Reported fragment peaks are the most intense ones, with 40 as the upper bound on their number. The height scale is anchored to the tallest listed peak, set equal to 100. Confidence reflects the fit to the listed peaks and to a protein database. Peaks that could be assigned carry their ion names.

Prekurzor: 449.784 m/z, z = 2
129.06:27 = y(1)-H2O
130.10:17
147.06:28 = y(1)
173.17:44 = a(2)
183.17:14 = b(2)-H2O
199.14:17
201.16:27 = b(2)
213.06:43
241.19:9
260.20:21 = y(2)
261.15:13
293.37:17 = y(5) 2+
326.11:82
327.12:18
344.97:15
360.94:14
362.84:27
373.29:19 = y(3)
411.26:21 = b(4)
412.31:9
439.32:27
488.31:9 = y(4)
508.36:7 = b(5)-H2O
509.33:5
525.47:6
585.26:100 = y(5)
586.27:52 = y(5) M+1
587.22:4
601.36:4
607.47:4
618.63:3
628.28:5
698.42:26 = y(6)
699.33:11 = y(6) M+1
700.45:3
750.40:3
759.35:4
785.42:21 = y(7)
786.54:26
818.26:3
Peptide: LSIPDIIK - 0.99
PTMs: none; Bonds covered: 7 of 7; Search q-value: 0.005; Neutral mass: 897.553 Da; Order taken from the database: none

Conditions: The sample was obtained from Xenopus laevis. The sample: material: egg extract; extract: biotinylated H3.3 N-terminal tail peptide pull-down, streptavidin beads. Peptides were generated by digestion with trypsin. Run on Orbitrap Fusion, fragmented with HCD. MS2 resolution: low (0.5 m/z tolerance).